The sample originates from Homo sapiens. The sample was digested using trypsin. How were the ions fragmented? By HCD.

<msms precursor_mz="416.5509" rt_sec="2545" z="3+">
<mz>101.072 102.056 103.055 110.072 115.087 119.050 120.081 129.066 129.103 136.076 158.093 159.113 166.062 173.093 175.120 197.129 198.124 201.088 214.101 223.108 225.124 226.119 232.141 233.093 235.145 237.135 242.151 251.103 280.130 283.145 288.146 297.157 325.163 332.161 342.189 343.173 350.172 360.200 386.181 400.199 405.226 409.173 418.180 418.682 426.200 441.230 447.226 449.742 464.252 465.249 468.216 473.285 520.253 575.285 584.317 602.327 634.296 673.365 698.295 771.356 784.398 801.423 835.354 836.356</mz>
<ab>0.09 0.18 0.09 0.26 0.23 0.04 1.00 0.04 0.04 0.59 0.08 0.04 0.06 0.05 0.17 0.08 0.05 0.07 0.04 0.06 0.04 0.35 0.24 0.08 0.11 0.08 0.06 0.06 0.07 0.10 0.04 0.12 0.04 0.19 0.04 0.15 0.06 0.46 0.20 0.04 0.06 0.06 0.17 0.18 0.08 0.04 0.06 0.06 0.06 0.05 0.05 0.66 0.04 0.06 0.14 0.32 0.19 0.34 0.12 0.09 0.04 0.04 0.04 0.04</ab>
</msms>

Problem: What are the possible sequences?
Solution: YSVPQAELQGR
Reliability: 99%

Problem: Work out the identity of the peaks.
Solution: [(101.072, "imm Q"), (102.056, "imm E"), (136.076, "imm Y"), (158.093, "y1-NH3+"), (173.093, "internal-AE-CO"), (175.120, "y1+"), (197.129, "internal-VP"), (198.124, "internal-PQ-CO"), (201.088, "internal-AE"), (223.108, "a2+"), (226.119, "internal-PQ"), (232.141, "y2+"), (233.093, "b2-H2O+"), (242.151, "internal-LQ"), (251.103, "b2+"), (297.157, "internal-PQA"), (332.161, "b3-H2O+"), (342.189, "y3-H2O+"), (343.173, "y3-NH3+"), (350.172, "b3+"), (360.200, "y3+"), (426.200, "internal-PQAE"), (441.230, "y8-NH3++"), (447.226, "b4+"), (449.742, "y8++"), (473.285, "y4+"), (575.285, "b5+"), (584.317, "y5-H2O+"), (602.327, "y5+"), (673.365, "y6+"), (784.398, "y7-NH3+"), (801.423, "y7+")]